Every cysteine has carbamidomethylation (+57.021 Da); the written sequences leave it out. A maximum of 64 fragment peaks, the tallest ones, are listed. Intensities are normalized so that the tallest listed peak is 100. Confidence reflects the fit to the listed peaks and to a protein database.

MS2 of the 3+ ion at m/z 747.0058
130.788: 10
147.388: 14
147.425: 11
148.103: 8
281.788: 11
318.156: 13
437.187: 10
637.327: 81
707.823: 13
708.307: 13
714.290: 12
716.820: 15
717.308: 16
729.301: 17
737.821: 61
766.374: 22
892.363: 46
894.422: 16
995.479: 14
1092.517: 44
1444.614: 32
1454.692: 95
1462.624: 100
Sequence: YQDHANYPASPTQEPTYTR 90%
Chemical formula: C98H139N27O34; Calculated mass: 2237.9978 Da; Share of listed intensity explained: 36%; Backbone bonds with an ion: 7 of 18; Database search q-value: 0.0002; From protein: Uncharacterized protein LOC113499176 isoform X1 (LOC113499176, A0A7E5W3Y4); Species: Trichoplusia ni; Measured neutral mass: 2237.996 Da; Stretches of unproven order: Y1-N6, P8-S10, P15-R19
Fragment annotation:
y5: 637.327
y6 +E: 766.374
y7 +Q: 894.422
y8 +T: 995.479
y9 +P: 1092.517
b6: 729.301
b7 +Y: 892.363

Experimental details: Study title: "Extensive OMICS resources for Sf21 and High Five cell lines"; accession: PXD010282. The study covers Spodoptera frugiperda and Trichoplusia ni. Conditions of this sample: strain: High Five; material: cells; extract: tryptic peptides, high pH reversed-phase prefractionated; method: MaxQuant Andromeda peak list, HCD FTMS. Proteolytic enzyme: trypsin. Peaks come from MaxQuant's processed lists, in which most multiply charged fragments are given as 1+.